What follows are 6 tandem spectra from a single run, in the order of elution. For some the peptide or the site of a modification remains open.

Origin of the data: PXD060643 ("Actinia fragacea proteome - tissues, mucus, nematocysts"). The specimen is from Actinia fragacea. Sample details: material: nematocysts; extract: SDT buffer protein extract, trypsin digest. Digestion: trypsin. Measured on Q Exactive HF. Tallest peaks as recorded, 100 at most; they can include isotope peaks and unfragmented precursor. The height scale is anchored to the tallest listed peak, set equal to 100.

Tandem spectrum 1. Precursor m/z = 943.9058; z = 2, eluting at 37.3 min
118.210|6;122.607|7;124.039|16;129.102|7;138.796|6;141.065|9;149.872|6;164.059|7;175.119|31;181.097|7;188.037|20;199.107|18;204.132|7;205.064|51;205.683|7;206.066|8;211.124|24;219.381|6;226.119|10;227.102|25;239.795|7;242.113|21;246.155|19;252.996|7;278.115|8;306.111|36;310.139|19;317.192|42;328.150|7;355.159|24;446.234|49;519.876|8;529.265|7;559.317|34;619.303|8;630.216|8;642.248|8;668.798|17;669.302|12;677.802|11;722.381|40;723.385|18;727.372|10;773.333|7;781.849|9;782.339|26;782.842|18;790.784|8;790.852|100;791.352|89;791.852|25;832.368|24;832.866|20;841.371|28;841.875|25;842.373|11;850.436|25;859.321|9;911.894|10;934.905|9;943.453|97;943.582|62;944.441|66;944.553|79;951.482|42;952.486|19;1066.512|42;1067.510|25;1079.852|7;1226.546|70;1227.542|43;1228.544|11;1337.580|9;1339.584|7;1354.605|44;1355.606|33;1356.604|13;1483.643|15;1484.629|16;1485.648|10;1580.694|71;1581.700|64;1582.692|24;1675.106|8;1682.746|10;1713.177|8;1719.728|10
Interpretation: GM(ox)TPEQC(cam)DTQYLEAAR with an M+1 precursor (almost certain)
Formula: C76H120N22O30S2; Protein match: Band 4.1-like protein 1 (LOC116288924, A0A6P8HGD4)
Ion assignments: y1 175.119, y2 246.155, y3 317.192, y4 446.234, y5 559.317, y6 722.381, y7 850.436, y8 951.482, y9 1066.512, y10 1226.546, y11 1354.605, y11++ 677.802, y12 1483.643, y13 1580.694, y13++ 790.852, y14++ 841.371, b2 205.064, b3 306.111, y11-NH3 1337.580, y11-H2O++ 668.798, y13-H2O++ 781.849, y13-NH3++ 782.339, y14-H2O++ 832.368, b2-CH4SO 141.065, b3-CH4SO 242.113, b6-H2O 642.248, a3 278.115, internal TP-H2O 181.097, internal TP 199.107, internal PE 227.102, internal TPE-H2O 310.139, internal TPE 328.150, internal PEQ 355.159, internal PEQC(cam)D 630.216, b2 iso1 206.066, y11-H2O++ iso1 669.302, y6 iso1 723.385, y13-NH3++ iso1 782.842, y13++ iso1 791.352, y13++ iso2 791.852, y14-H2O++ iso1 832.866, y14++ iso1 841.875, y14++ iso2 842.373, y8 iso1 952.486, y9 iso1 1067.510, y10 iso1 1227.542, y10 iso2 1228.544, y11 iso1 1355.606, y11 iso2 1356.604, y13 iso1 1581.700, y13 iso2 1582.692

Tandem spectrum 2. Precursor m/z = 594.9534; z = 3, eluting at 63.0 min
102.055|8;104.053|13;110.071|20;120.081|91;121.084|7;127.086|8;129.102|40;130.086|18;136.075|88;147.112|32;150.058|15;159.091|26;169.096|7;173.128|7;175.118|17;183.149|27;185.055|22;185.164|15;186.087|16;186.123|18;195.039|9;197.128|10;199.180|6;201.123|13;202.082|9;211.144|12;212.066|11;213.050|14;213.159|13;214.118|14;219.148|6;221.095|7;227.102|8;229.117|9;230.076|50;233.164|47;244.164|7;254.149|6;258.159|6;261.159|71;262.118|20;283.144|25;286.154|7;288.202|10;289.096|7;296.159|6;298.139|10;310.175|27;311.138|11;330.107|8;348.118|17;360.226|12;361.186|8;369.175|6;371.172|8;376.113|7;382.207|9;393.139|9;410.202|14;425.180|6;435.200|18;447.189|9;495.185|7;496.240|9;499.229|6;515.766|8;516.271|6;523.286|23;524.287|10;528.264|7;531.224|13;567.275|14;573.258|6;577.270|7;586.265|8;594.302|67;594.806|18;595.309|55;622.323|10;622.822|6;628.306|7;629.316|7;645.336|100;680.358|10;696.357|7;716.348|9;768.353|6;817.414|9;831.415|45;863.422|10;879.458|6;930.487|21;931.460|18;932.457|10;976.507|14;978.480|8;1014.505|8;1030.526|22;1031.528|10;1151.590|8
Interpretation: unassigned

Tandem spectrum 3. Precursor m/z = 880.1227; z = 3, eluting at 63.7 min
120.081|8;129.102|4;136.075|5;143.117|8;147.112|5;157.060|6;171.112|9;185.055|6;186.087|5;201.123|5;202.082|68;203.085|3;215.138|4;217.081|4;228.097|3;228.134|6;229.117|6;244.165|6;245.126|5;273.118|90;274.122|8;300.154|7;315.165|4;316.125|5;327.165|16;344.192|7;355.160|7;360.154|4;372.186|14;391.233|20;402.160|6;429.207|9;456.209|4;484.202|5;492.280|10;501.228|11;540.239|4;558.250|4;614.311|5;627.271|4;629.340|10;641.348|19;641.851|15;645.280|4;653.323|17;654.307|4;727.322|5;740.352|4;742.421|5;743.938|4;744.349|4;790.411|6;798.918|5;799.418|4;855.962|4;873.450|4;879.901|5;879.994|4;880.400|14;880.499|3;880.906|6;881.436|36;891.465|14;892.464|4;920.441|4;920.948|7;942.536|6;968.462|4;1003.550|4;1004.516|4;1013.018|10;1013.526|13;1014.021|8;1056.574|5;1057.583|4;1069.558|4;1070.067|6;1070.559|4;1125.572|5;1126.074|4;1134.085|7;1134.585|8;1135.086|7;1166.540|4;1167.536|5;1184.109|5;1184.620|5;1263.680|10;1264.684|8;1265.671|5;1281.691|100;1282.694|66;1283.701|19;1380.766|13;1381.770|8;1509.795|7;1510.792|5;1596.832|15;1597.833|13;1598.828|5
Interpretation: unidentified

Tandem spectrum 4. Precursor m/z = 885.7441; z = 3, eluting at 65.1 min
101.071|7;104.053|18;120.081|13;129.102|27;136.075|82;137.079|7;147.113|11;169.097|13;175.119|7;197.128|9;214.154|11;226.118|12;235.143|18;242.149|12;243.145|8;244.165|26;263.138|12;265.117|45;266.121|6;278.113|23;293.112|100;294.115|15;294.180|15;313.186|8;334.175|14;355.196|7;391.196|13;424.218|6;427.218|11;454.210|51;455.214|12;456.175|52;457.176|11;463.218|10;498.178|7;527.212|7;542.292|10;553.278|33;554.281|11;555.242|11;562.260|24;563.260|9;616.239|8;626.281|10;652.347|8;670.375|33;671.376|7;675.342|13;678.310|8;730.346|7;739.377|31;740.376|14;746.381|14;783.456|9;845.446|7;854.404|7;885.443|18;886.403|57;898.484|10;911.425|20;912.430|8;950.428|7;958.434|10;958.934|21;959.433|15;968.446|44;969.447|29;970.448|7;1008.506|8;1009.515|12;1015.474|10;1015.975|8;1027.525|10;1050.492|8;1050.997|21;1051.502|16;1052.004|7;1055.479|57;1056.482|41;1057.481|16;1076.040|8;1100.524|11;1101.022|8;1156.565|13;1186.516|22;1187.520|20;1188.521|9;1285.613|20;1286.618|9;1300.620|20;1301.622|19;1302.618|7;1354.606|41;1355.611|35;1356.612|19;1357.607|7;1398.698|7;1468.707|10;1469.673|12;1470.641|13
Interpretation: YEYVALGFNKDPAMSGGDSVVC(cam)FK with an M+1 precursor (more likely than not); else YEYVALGFN(deam)KDPAMSGGDSVVC(cam)FK (less likely)
Protein match: Ferric-chelate reductase 1 (LOC116290120, A0A6P8HD28)
Ion assignments (best match): y1 147.113, y2 294.180, y3 454.210, y4 553.278, y5 652.347, y7 854.404, y8 911.425, y9 968.446, y10 1055.479, y11 1186.516, y13 1354.606, y20++ 1050.492, b2 293.112, b3 456.175, b4 555.242, b5 626.281, b11 1300.620, b13 1468.707, b18++ 958.434, y1-H2O 129.102, y9-H2O 950.428, a2 265.117, internal PA 169.097, internal YV-CO 235.143, internal ALG 242.149, internal NK 243.145, internal YV 263.138, internal YVA 334.175, internal EYVA 463.218, M immonium 104.053, F immonium 120.081, Y immonium 136.075, Y immonium iso1 137.079, a2 iso1 266.121, b2 iso1 294.115, y3 iso1 455.214, b3 iso1 457.176, y4 iso1 554.281, y8 iso1 912.430, b18++ iso1 958.934, b18++ iso2 959.433, y9 iso1 969.447, y9 iso2 970.448, y20++ iso1 1050.997, y20++ iso2 1051.502, y20++ iso3 1052.004, y10 iso1 1056.482, y10 iso2 1057.481, y11 iso1 1187.520, y11 iso2 1188.521, b11 iso1 1301.622, b11 iso2 1302.618, y13 iso1 1355.611, y13 iso2 1356.612, y13 iso3 1357.607

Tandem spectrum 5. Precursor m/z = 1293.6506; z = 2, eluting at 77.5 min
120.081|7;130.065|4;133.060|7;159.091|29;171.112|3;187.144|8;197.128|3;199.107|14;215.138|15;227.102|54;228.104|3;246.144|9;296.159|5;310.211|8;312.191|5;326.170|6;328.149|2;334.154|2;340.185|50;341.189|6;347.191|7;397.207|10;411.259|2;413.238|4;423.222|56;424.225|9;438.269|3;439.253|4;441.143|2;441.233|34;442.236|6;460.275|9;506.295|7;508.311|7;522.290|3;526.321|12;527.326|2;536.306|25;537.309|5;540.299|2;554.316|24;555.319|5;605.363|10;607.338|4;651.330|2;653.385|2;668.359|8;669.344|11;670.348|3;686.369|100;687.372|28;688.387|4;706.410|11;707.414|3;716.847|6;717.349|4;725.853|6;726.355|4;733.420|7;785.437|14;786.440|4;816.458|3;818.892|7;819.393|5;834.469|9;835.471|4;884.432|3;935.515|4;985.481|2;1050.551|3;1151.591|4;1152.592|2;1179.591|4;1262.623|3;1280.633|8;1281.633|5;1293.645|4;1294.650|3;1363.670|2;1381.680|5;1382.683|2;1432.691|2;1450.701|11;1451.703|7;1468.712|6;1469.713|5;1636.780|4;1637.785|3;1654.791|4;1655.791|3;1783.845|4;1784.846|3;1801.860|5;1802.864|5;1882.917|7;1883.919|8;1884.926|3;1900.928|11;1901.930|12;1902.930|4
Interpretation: TPPTPLVQTSEETSWFVPELTLN (almost certain)
Formula: C118H180N26O39; Protein match: Uncharacterized protein LOC116287357 (LOC116287357, A0A6P8H0D8)
Ion assignments: y1 133.060, y2 246.144, y3 347.191, y4 460.275, y6 686.369, y7 785.437, b2 199.107, b3 296.159, b4 397.207, b6 607.338, b7 706.410, b8 834.469, b9 935.515, b11 1151.591, b12 1280.633, b13 1381.680, b14 1468.712, b15 1654.791, b16 1801.860, b17 1900.928, y6-H2O 668.359, y6-NH3 669.344, b8-H2O 816.458, b12-H2O 1262.623, b13-H2O 1363.670, b14-H2O 1450.701, b15-H2O 1636.780, b16-H2O 1783.845, b17-H2O 1882.917, a2 171.112, prec++ 1293.645, internal LT-CO 187.144, internal VP 197.128, internal LT 215.138, internal PE 227.102, internal PLV 310.211, internal TPL 312.191, internal VPE 326.170, internal WF 334.154, internal PEL 340.185, internal TPLV 411.259, internal PLVQ 438.269, internal VPEL 439.253, internal PELT 441.233, internal PPTPL 506.295, internal PTPLV 508.311, internal PELTL 554.316, internal PPTPLV 605.363, F immonium 120.081, W immonium 159.091, internal PE iso1 228.104, internal PEL iso1 341.189, internal PELT iso1 442.236, internal PELTL iso1 555.319, y6-NH3 iso1 670.348, y6 iso1 687.372, b7 iso1 707.414, y7 iso1 786.440, b8 iso1 835.471, b11 iso1 1152.592, b12 iso1 1281.633, b13 iso1 1382.683, b14-H2O iso1 1451.703, b14 iso1 1469.713, b15-H2O iso1 1637.785, b15 iso1 1655.791, b16-H2O iso1 1784.846, b16 iso1 1802.864, b17-H2O iso1 1883.919, b17-H2O iso2 1884.926, b17 iso1 1901.930, b17 iso2 1902.930

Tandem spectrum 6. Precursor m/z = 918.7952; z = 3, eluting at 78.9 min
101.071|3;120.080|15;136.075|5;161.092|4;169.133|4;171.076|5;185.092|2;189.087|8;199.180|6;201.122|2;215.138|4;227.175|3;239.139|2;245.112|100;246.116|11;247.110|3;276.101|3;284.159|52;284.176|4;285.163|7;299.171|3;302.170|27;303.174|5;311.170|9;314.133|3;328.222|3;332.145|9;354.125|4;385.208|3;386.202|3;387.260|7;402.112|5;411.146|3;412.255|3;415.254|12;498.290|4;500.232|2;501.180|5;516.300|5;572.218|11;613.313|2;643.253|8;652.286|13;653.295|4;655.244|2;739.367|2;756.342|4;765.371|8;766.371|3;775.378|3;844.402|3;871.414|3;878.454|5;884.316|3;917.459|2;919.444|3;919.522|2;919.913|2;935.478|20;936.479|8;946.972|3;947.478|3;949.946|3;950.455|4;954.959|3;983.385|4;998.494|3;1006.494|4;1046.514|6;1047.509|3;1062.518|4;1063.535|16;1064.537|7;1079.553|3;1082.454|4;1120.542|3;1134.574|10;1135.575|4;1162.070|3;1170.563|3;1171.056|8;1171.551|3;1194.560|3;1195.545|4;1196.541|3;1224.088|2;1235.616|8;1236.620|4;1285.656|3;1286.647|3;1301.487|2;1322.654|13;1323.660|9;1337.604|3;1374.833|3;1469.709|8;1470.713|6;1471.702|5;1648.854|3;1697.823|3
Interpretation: STLITDGSSPVNLFSTAQGLIGALGSPE + a sodium ion in place of a proton (+21.982 Da) (site open) (highly likely)
Protein match: Major vault protein (LOC116290889, A0A6P8HMK9)
Ion assignments: y3 354.125, y4 411.146, y7 652.286, y8 765.371, y9 878.454, y10 935.478, y11 1063.535, y12 1134.574, y13 1235.616, y14 1322.654, y15 1469.709, b2 189.087, b3 302.170, b4 415.254, b5 516.300, b8 775.378, b13 1285.656, y11-NH3 1046.514, b2-H2O 171.076, b3-H2O 284.159, b5-H2O 498.290, b6-H2O 613.313, b9-H2O 844.402, a2 161.092, a4 387.260, internal SP 185.092, internal LI-CO 199.180, internal TL 215.138, internal LI 227.175, internal QGL 299.171, internal PVN 311.170, internal TLI 328.222, internal QGLI 412.255, Q immonium 101.071, F immonium 120.080, b3-H2O iso1 285.163, b3 iso1 303.174, y7 iso1 653.295, y8 iso1 766.371, y10 iso1 936.479, y11-NH3 iso1 1047.509, y11 iso1 1064.537, y12 iso1 1135.575, y13 iso1 1236.620, y14 iso1 1323.660, y15 iso1 1470.713